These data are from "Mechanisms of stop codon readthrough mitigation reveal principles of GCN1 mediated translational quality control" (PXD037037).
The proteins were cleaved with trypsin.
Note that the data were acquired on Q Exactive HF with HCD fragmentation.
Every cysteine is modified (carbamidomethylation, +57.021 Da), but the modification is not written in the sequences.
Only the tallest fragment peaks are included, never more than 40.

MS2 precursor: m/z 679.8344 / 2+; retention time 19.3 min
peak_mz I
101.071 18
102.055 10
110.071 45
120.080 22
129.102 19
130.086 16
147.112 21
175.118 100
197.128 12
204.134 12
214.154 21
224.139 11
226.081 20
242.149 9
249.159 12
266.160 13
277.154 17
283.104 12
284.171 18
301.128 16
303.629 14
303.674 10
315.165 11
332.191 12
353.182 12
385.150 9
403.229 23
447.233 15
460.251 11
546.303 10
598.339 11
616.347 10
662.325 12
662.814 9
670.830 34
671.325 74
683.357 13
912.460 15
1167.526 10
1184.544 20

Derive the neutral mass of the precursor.
By the relation M = (m/z − 1.00728) × 2, M is 1357.654 Da.

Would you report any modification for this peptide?
Negative.

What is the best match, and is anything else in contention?
QLQEEDRGIDR
Reliability: 99%

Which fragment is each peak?
a1 = 101.071, E immonium = 102.055, y1 = 175.118, a2 = 214.154, b2-H2O = 224.139, b2 = 242.149, b3-NH3 = 353.182, y3 = 403.229, y4 = 460.251, y5-H2O = 598.339, y5 = 616.347, p-H2O²⁺ = 670.830, p-NH3²⁺ = 671.325, b10-NH3 = 1167.526, b10 = 1184.544

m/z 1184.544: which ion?
m/z 1184.544, ion b10, the first 10 residues (QLQEEDRGID), charge 1+.

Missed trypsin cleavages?
Number missed: 1, directly after R7.

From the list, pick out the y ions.
y1, y3, y4 and y5.

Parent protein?
Calcium uniporter protein, mitochondrial (MCU, Q8NE86, Homo sapiens), residues 114 to 124.